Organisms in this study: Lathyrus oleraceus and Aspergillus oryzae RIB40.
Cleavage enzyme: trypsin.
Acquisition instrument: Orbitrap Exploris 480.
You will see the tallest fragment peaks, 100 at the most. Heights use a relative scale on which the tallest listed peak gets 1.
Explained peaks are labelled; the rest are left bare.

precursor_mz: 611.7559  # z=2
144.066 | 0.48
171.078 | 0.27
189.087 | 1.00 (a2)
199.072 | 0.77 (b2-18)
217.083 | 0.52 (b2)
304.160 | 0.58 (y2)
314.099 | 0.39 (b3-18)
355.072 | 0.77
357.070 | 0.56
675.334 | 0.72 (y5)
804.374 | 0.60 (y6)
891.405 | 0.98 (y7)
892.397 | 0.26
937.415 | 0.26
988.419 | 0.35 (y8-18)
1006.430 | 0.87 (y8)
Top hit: DTDSEEEIRE
Probability correct: 0.99
Modifications: none; Precursor mass error: -2.0 ppm; Bond coverage: 5 of 9; Taxon: Aspergillus oryzae; Observed mass: 1221.497 Da; Peptide ends: one end was not made by the enzyme